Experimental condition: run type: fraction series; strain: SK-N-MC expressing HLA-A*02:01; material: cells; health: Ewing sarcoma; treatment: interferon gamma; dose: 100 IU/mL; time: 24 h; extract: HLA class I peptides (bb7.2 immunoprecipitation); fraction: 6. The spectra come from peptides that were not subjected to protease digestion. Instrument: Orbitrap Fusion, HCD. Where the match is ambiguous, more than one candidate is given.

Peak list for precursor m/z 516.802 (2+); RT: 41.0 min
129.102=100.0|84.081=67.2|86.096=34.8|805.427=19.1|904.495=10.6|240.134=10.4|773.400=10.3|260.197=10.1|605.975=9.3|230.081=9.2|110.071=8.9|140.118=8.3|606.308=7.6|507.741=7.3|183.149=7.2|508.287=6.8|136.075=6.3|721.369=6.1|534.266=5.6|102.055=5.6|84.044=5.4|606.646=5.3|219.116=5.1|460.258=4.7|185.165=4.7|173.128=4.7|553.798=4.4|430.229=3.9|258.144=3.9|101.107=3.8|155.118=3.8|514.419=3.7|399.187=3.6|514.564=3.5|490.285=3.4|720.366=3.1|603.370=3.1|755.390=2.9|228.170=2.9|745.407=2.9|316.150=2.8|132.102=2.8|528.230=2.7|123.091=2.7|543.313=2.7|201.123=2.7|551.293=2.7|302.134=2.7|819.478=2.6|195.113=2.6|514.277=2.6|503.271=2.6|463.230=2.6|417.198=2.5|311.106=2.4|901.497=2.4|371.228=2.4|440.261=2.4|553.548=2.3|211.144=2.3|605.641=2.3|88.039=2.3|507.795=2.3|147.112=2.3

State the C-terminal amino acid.
Leucine or isoleucine, symbol L/I.

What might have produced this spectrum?
#1 KVSDLTEKL, probability 99%

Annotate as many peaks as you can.
132.102 (y1), 260.197 (y2), 490.285 (y4), 603.370 (y5), 805.427 (y7), 904.495 (y8), 228.170 (b2), 430.229 (b4), 543.313 (b5), 773.400 (b7), 901.497 (b8), 371.228 (y3-H2O), 211.144 (b2-NH3), 755.390 (b7-H2O), 101.107 (a1), 745.407 (a7), 507.795 (precursor-H2O 2+), 508.287 (precursor-NH3 2+), 302.134 (int VSD), 316.150 (int SDL), 417.198 (int SDLT), 84.044 (imm E-H2O), 84.081 (imm K-NH3), 86.096 (imm L/I), 88.039 (imm D), 102.055 (imm E)

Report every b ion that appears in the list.
b2, b4, b5, b7 and b8.

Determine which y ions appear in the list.
y1, y2, y4, y5, y7 and y8.

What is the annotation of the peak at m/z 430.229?
m/z 430.229: b4, the first 4 residues (KVSD), charge 1+.

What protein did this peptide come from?
Synaptonemal complex central element protein 2 (SYCE2, Q6PIF2), residues 102 to 110.